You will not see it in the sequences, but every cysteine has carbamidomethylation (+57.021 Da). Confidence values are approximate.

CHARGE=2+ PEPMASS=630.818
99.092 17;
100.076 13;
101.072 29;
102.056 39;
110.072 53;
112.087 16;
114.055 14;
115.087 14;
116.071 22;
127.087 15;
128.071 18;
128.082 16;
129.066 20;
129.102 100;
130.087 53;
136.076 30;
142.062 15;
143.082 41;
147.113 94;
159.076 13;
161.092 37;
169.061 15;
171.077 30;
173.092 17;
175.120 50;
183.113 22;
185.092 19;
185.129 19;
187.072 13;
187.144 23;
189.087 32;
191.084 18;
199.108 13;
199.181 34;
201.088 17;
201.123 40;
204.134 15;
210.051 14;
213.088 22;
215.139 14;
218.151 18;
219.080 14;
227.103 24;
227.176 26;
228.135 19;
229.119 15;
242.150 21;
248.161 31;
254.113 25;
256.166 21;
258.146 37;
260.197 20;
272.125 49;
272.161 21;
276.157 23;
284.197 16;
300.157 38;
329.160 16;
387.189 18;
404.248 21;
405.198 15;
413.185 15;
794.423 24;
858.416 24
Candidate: STTINAM[Oxidation]LHEK
Match confidence: good, 90%
Next best: none
Molecular formula: C52H89N15O19S
Calculated monoisotopic mass: 1259.6180 Da
Share of listed intensity explained: 35%
Backbone bonds with an ion: 4 of 10
From protein: Transmembrane GTPase fzo-1 (fzo-1, Q23424)
Protein positions: 114-124
Taxon: Caenorhabditis elegans
Annotated peaks: y1 (147.113) | y2 (276.157) | y7 (858.416) | b2 (189.087) | y1-H2O (129.102) | y1-NH3 (130.087) | y2-H2O (258.146) | b2-H2O (171.077) | b3-H2O (272.125) | a2 (161.092) | imm E (102.056) | imm H (110.072)

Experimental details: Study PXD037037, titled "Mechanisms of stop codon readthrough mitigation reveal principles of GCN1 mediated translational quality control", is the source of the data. Species in the dataset: Caenorhabditis elegans and Homo sapiens. Cleavage enzyme: trypsin. Instrument: Q Exactive HF, HCD.